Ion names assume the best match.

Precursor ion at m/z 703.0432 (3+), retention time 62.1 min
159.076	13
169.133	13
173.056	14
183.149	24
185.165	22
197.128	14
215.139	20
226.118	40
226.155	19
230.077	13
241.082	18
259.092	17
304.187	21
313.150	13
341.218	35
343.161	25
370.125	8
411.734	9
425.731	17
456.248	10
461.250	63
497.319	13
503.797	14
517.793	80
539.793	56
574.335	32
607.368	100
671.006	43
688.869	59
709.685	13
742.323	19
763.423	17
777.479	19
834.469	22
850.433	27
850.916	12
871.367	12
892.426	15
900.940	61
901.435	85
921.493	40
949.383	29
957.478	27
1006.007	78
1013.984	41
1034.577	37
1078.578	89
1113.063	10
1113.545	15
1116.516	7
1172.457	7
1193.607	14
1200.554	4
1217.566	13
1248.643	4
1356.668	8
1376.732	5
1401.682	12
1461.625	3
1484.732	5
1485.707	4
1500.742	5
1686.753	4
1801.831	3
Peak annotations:
ion	m/z
b2	159.076
y5^2	304.187
y5	607.368
y7	777.479
b10	1116.516
b11	1217.566
b13	1401.682
b14	1500.742
Best match: SAEDLLERSDTLAVPVHVR
Conf.: 0.90
Modified residues: none; Mass error: +0.4 ppm; Matched intensity: 12%; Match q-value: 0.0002; Protein: Protein Shroom3 (Shroom3, Q9QXN0); Protein positions: 1219-1237; Species: Mus musculus; Measured neutral mass: 2106.108 Da; Order taken from the database: S1-A2, E3-D10, P15-R19
Probable second peptide in the scan: KPGYHAPVALLNDIPQSTEQYDPFAEHRPPK (5+, m/z 703.96): b2 226.155, y3 341.218, y4 497.319, y6 763.423, b9 921.493, b10 1034.577, y9 1078.578, y10 1193.607, y11 1356.668, b13 1376.732, y12 1484.732

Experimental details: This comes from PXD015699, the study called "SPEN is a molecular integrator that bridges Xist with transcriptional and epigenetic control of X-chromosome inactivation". Derived from Mus musculus. Experimental condition: material: nuclear extract; extract: GFP-trap immunoprecipitate. The digesting enzyme was trypsin. Peptides were fragmented with HCD and the spectra were recorded on Q Exactive HF-X.